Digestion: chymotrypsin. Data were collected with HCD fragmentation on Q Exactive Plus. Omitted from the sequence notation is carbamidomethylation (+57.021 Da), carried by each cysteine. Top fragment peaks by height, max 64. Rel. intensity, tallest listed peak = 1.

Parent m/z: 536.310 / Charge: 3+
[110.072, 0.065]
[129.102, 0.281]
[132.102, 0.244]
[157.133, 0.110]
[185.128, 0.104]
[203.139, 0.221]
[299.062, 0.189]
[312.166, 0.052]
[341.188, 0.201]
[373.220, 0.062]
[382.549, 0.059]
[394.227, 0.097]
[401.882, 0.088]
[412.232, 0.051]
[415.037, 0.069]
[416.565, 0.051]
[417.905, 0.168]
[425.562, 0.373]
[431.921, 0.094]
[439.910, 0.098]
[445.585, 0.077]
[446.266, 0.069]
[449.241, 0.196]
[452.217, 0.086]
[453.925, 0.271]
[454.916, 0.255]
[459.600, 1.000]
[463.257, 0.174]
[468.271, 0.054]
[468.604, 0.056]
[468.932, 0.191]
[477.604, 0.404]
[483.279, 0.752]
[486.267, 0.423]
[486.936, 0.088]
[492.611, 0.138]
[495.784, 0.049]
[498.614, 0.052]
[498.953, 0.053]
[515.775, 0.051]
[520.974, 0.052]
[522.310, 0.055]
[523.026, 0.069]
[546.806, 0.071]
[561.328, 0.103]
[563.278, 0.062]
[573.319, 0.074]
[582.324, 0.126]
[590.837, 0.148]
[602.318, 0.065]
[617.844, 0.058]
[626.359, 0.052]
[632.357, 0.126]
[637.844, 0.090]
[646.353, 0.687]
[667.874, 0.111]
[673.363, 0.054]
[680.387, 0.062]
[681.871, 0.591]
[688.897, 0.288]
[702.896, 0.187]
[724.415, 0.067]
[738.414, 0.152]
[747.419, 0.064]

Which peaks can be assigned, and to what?
110.072	imm. H
132.102	y1
185.128	y2-18
203.139	y2
312.166	b5(2+)
486.267	b4
546.806	b9(2+)
561.328	y10(2+)
573.319	b10-18(2+)
582.324	b10(2+)
637.844	b11-17(2+)
646.353	b11(2+)
702.896	b12(2+)
738.414	b13(2+)

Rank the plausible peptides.
TRLDHNRAKAQIAL [99%]

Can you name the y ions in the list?
y1, y2 and y10.